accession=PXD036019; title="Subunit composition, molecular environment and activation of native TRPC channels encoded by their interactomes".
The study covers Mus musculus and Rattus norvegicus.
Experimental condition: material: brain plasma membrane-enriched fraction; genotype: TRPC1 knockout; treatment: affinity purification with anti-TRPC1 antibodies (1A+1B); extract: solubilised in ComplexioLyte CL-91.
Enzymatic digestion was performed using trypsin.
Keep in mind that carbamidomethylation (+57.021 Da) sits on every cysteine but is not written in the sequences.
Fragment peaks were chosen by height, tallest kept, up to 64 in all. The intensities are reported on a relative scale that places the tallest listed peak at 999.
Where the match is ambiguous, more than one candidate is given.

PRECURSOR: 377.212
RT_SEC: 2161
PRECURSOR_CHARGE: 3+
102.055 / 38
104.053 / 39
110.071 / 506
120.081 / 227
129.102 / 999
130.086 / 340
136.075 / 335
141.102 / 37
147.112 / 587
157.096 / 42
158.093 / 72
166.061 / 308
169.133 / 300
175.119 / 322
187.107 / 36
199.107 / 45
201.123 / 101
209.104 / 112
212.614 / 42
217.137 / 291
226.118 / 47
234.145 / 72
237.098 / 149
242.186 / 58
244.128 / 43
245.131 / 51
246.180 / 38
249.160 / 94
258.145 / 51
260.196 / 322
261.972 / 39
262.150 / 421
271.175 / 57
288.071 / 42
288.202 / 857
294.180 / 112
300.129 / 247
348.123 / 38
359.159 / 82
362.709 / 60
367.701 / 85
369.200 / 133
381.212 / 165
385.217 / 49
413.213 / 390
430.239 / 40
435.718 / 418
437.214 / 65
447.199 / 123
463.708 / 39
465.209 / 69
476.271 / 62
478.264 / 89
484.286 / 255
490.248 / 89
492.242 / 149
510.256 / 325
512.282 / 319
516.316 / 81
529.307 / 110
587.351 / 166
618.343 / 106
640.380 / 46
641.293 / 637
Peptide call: (fo)-RDLVKDDIK [medium, 75%]
Measured neutral mass: 1128.614 Da
Interpreted peaks:
- 147.112: y1
- 260.196: y2
- 490.248: y4
- 618.343: y5
- 300.129: b2
- 413.213: b3
- 512.282: b4
- 640.380: b5
- 435.718: b7++
- 129.102: y1-H2O
- 130.086: y1-NH3
- 242.186: y2-H2O
- 369.200: b6-H2O++
- 385.217: a3
- 484.286: a4
- 359.159: KDD internal